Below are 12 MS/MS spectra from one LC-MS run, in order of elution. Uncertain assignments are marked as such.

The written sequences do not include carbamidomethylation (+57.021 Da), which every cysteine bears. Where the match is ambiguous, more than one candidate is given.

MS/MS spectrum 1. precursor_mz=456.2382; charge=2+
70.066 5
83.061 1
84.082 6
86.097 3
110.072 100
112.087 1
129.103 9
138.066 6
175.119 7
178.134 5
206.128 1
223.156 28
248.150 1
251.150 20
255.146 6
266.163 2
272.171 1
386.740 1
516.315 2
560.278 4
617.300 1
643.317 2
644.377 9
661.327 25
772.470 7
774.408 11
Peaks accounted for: nothing assigned
Hits: no peptide assigned

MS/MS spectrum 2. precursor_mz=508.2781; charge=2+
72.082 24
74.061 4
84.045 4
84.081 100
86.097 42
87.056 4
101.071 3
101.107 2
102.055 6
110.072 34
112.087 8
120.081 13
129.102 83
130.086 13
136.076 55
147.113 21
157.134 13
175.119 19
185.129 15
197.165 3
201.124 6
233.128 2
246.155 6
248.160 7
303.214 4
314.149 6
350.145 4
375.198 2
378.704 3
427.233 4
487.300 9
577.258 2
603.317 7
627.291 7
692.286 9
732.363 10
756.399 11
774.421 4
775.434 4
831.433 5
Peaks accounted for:
- immonium K-NH3, 84.081
- y1-H2O, 129.102
- immonium L/I, 86.097
- immonium V, 72.082
- y1, 147.113
- b2, 185.129
- a2, 157.134
- y1-NH3, 130.086
- y6, 732.363
- immonium R-NH3, 112.087
- y5, 603.317
- immonium E, 102.055
- y7, 831.433
- immonium E-H2O, 84.045
- y2, 303.214
- immonium N, 87.056
- immonium K, 101.107
Hits: {"ALVENADRK": "moderate"}

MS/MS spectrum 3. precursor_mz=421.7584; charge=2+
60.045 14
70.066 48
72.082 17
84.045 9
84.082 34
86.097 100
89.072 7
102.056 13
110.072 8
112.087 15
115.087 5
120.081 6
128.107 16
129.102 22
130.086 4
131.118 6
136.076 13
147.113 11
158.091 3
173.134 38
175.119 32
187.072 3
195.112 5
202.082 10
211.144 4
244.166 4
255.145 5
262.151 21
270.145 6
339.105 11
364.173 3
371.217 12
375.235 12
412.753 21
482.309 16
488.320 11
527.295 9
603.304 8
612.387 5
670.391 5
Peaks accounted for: nothing assigned
Hits: not identified

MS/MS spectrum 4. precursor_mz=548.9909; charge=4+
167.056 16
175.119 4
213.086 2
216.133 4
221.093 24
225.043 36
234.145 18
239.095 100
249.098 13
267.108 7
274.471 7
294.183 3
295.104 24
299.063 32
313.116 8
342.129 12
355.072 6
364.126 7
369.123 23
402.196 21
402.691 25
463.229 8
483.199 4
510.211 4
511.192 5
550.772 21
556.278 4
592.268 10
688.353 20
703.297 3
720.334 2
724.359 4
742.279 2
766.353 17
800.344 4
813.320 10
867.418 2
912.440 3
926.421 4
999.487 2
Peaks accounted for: nothing assigned
Hits: no peptide assigned

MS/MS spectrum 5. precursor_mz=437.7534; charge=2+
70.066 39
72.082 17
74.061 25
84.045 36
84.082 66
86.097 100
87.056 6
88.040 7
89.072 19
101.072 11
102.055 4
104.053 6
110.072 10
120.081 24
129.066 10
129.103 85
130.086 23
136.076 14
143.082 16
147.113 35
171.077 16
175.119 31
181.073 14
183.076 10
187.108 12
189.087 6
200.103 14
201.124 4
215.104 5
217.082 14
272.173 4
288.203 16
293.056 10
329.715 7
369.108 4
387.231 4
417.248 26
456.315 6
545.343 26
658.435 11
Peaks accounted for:
- immonium L/I, 86.097
- immonium K-NH3, 84.082
- immonium E-H2O, 84.045
- y1, 175.119
- y3, 417.248
- y4, 545.343
- b2, 217.082
- y5, 658.435
- y5^2+, 329.715
- a2, 189.087
- immonium E, 102.055
Hits: {"SELKIER": "low", "SEIGNVKK": "very low"}

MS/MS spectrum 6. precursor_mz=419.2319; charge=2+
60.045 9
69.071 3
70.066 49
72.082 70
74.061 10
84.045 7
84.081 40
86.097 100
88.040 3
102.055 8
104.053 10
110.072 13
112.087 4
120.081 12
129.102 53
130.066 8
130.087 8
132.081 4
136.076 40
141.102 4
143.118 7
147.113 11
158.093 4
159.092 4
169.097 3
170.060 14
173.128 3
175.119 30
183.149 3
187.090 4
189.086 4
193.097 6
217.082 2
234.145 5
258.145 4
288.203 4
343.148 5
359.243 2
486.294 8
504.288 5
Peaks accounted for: nothing assigned
Hits: no confident match

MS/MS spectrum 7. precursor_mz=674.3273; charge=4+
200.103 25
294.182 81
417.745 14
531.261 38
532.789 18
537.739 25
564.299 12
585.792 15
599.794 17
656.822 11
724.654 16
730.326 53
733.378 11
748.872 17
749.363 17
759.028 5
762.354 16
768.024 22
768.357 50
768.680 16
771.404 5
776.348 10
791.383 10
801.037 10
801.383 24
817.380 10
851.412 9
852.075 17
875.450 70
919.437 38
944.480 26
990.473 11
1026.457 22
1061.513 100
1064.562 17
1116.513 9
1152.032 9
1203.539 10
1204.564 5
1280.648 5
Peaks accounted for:
- b11, 1061.513
- y2, 294.182
- b9, 875.450
- b21^3+, 730.326
- b22^3+ M+1, 768.357
- b11^2+, 531.261
- b3, 200.103
- b22^3+, 768.024
- y9^2+, 532.789
- y13^2+, 748.872
- y9, 1064.562
- b12^2+, 599.794
- y7^2+, 417.745
- b6, 564.299
- y14^2+, 817.380
- b23^3+, 801.037
- y23^3+, 851.412
- y11, 1280.648
Hits: {"AAGAHRPVDADHSETDTEGRDLVFK": "very high"}
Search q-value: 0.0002

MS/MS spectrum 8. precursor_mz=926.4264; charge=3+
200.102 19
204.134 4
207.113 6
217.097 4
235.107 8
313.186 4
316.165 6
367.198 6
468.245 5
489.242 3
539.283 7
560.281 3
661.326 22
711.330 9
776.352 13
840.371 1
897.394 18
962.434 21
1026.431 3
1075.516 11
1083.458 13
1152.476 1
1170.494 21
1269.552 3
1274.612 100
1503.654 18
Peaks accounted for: nothing assigned
Hits: no confident match

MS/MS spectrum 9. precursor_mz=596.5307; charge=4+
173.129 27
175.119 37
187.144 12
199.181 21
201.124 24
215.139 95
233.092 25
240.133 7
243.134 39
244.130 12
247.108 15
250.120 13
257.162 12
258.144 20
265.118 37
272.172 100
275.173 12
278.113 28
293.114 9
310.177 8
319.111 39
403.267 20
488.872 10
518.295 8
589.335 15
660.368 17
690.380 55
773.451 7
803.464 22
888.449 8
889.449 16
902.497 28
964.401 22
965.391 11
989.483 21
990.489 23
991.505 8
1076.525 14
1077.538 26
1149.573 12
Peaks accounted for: nothing assigned
Hits: unknown

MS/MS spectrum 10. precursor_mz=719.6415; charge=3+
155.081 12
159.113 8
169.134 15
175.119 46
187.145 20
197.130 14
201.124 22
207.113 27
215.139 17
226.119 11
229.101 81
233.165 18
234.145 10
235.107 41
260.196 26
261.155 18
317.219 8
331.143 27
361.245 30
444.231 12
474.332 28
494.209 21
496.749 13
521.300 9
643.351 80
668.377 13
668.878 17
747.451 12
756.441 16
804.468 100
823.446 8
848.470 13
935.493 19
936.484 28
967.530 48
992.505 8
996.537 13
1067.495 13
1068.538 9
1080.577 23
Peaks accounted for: nothing assigned
Hits: unidentified

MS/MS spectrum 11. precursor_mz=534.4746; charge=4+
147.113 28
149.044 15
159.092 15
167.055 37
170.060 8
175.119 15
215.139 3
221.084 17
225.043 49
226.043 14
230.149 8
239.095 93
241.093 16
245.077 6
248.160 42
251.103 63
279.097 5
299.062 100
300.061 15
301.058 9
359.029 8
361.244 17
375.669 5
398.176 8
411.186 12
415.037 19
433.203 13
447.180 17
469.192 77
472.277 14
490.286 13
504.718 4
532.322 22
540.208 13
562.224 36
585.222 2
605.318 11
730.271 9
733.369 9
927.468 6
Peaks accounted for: nothing assigned
Hits: no peptide assigned

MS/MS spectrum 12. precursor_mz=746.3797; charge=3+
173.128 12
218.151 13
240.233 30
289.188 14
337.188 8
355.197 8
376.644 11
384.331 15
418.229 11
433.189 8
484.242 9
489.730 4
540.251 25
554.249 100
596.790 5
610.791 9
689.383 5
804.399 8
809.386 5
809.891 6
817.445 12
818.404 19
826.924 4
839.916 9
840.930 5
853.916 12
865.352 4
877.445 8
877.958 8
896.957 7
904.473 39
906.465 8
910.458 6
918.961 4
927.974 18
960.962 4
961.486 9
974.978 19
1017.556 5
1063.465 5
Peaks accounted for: nothing assigned
Hits: unidentified

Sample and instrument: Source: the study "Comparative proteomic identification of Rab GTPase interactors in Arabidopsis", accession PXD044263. The specimen is from Arabidopsis thaliana. Experimental condition: strain: Col-0; material: roots; treatment: naphthyl acetic acid; dose: 5 µM; time: 3 days after treatment (17 days growth); medium: 0.3x Murashige and Skoog, 1% sucrose, liquid; extract: anti-GFP co-immunoprecipitation of crosslinked microsomes. Proteolysis: trypsin. Mass spectrometer used: Q Exactive.